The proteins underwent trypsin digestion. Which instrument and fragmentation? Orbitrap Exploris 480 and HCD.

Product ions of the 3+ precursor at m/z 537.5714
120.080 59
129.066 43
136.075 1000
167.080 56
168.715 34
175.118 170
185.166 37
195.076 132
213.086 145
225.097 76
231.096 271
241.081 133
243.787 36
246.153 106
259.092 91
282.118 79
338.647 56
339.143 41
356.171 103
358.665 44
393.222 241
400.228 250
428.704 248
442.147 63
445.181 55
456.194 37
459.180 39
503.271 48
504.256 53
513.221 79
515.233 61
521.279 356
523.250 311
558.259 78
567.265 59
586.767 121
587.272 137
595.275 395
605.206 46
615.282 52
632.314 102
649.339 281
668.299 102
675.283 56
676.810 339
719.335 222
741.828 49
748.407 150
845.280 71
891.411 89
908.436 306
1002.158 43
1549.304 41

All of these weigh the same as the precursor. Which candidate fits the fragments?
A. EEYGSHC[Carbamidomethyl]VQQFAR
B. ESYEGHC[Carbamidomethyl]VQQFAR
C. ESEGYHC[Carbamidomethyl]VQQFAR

EEYGSHC[Carbamidomethyl]VQQFAR, labeled A.

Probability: 99%
Annotation: 175.12 = y1 | 246.15 = y2 | 393.22 = y3 | 521.28 = y4 | 649.34 = y5 | 748.41 = y6 | 908.44 = y7 | 523.25 = y8²⁺ | 595.28 = y10²⁺ | 676.81 = y11²⁺ | 259.09 = b2 | 503.27 = y4-H2O | 504.26 = y4-NH3 | 632.31 = y5-NH3 | 891.41 = y7-NH3 | 558.26 = y9-NH3²⁺ | 586.77 = y10-NH3²⁺ | 668.30 = y11-NH3²⁺ | 241.08 = b2-H2O | 845.28 = b7-H2O | 231.10 = a2 | 225.10 = int. SH | 282.12 = int. GSH | 442.15 = int. GSHC[Carbamidomethyl] | 445.18 = int. YGSH | 120.08 = imm(F) | 136.08 = imm(Y) | 587.27 = y10-NH3²⁺ iso1